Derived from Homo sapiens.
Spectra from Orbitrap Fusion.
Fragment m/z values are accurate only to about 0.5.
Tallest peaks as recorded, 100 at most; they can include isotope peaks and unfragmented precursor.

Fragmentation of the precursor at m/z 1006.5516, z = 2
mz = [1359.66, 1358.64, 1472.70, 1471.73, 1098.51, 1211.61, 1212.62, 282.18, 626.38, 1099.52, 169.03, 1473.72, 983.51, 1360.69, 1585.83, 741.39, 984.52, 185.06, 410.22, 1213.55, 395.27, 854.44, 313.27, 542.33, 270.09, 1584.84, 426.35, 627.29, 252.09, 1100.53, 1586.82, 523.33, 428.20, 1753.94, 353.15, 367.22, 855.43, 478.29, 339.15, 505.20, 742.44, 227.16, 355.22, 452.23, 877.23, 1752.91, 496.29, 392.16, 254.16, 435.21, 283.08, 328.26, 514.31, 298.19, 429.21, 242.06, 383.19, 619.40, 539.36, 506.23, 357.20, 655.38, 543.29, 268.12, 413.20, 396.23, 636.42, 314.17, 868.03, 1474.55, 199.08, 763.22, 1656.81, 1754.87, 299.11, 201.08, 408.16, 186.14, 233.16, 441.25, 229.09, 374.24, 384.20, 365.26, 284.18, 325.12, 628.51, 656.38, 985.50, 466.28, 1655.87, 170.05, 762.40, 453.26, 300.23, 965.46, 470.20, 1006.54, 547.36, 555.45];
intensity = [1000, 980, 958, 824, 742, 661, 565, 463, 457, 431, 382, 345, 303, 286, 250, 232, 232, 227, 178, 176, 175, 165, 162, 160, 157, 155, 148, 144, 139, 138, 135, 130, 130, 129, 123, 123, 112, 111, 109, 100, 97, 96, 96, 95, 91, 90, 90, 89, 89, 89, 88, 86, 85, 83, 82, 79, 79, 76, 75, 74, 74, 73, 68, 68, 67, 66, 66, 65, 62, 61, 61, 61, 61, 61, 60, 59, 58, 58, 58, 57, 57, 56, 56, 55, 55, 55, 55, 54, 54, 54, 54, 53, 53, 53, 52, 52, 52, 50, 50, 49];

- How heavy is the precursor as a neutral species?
  2011.089 Da. Working: subtract the proton mass 1.00728 from the m/z, then multiply by 2.

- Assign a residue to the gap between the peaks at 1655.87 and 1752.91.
  Observed 97.04, residue mass 97.05, matched to proline (P).

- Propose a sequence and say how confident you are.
  ASTPAILFLDEIDSILGAR(+10)
Estimated probability: 0.99
Other candidates: none

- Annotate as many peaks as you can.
  185.06	y1
242.06	b3-H2O
313.27	y3
339.15	b4-H2O
357.20	b4
408.16	y4-H2O
410.22	b5-H2O
426.35	y4
428.20	b5
523.33	b6-H2O
539.36	y5
626.38	y6
627.29	y6 iso1
636.42	b7-H2O
741.39	y7
742.44	y7 iso1
854.44	y8
855.43	y8 iso1
868.03	y16-H2O^2+
877.23	y16^2+
965.46	y9-H2O
983.51	y9
984.52	y9 iso1
1098.51	y10
1099.52	y10 iso1
1211.61	y11
1212.62	y11 iso1
1358.64	y12
1359.66	y12 iso1
1471.73	y13
1584.84	y14
1586.82	b15
1655.87	y15
1656.81	y15 iso1
1752.91	y16

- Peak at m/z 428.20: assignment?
  m/z 428.20 = b5; the first 5 residues (ASTPA), charge 1+.

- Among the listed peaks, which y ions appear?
  y1, y3, y4, y5, y6, y7, y8, y9, y10, y11, y12, y13, y14, y15 and y16.